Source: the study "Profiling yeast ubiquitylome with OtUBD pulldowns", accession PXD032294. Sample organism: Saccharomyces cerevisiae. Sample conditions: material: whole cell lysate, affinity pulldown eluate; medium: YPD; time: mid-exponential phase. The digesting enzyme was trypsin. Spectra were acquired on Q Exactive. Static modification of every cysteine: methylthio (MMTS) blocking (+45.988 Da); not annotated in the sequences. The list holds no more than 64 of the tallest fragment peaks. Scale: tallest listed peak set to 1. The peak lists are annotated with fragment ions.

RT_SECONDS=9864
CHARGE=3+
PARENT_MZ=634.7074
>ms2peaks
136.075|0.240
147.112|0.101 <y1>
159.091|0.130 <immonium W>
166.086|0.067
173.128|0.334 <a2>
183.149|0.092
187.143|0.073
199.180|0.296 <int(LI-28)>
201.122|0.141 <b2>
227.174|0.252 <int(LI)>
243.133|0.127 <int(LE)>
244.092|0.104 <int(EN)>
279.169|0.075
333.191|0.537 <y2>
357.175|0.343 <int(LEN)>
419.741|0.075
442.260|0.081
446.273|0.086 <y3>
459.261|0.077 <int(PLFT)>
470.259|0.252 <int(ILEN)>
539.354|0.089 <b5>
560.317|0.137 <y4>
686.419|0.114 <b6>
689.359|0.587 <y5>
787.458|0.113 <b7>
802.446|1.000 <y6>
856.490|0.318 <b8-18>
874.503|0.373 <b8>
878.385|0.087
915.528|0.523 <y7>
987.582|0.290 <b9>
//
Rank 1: SLKPLFTSLILENIWK
Estimated confidence: 99%
Monoisotopic mass: 1901.1026 Da; Error: -1.2 ppm; Backbone bonds with an ion: 12 of 15; From protein: Ribosome assembly protein 1 (RIA1, P53893); Protein's organism: Saccharomyces cerevisiae; Order not shown by the fragments: S1-L2, K3-L5